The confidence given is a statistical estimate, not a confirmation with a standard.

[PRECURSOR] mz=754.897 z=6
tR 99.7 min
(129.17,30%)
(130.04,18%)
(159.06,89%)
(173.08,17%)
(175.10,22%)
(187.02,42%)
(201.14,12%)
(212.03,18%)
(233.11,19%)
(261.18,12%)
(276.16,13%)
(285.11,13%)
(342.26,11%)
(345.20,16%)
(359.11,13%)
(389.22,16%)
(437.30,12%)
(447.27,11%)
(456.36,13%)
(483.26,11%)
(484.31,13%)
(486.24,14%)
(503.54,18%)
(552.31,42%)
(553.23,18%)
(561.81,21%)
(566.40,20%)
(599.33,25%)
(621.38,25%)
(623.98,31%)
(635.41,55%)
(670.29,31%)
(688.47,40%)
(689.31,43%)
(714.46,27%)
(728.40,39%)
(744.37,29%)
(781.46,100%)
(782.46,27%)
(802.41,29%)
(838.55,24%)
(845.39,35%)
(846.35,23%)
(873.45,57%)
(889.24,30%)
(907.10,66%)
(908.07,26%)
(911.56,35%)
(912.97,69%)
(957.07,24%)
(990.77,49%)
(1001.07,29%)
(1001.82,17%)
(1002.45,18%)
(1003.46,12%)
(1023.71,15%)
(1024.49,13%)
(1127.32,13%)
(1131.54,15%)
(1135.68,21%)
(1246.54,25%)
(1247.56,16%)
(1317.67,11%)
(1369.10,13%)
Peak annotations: y1 +R (175.10), y2 +T (276.16), y3 +L (389.22), y4 +Y (552.31), y5 +H (689.31), y6 +L (802.41), y7 +A (873.45), y7 2+ (437.30), y8 +E (1002.45), y9 +E (1131.54), y9 2+ (566.40), y10 +D (1246.54), y10 2+ (623.98), y11 2+ +E (688.47), y20 2+ (1135.68), y25 3+ (957.07), y26 3+ +T (990.77), b3 2+ +RSE (187.02), b4 +L (486.24), b5 +I (599.33), b6 +A (670.29), b8 +KI (911.56), b8 2+ (456.36), b10 2+ +PN (561.81), b11 2+ +F (635.41), b12 2+ +W (728.40), b23 3+ (889.24), b24 2+ +A (1369.10), b24 3+ (912.97), a1 (129.17), y5 2+ or a3 (345.20), y13 2+ or b7-NH3 (781.46), immonium W (159.06), y4 isotope (553.23), y8 isotope (1003.46), y10 isotope (1247.56)
Sequence: RSELIAKIPNFWVTTFVNHPQVSALLGEEDEEALHYLTR isolated at M+1
Assignment confidence: 90%
Modified residues: none; Explained intensity: 67%

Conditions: The protein sample was treated with trypsin for digestion. The measurements used Orbitrap Fusion as the mass spectrometer and HCD for fragmentation. Fragment masses are of low resolution, good to about 0.5 m/z.